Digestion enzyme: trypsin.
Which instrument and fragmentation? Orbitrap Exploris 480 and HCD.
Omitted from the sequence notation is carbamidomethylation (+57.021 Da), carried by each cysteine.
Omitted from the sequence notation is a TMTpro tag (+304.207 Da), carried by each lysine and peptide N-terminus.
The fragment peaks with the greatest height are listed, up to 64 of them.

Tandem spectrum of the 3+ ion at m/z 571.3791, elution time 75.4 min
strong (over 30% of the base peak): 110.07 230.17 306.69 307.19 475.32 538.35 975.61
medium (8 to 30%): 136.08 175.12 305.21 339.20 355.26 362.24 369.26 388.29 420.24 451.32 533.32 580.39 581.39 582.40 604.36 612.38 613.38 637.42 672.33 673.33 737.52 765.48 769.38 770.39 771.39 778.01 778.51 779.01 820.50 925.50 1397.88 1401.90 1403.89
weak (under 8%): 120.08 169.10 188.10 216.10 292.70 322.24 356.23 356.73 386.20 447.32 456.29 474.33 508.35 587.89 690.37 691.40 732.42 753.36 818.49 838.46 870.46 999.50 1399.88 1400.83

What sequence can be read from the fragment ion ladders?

A precursor at m/z 571.3791 with charge 3+ means a neutral mass of 1711.115 Da.

y-ion ladder, read starting at the C-terminus, from H2O plus a proton (19.018):
y1 451.32: +432.30 = K(+304.21)
y2 538.35: +87.03 = S
y3 637.42: +99.07 = V
y4 765.48: +128.06 = Q
y6 975.61: +210.13 = a mass that would fit L/I + P
What remains between the final y ion and the whole peptide (MH+)? 736.51 = K(+304.21) with the terminal +304.21

From these steps alone: K[gap 210.13]QVSK.

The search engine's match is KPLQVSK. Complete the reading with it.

210.13: PL, 210.137 by calculation
The whole peptide comes to 1711.118 Da, against 1711.115 measured.

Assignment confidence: 99%
Peak labels: 305.21 cleaved tag; 369.26 b1++; 451.32 y1; 474.33 b3++; 538.35 y2; 587.89 b5++; 637.42 y3; 737.52 b1; 765.48 y4; 975.61 y6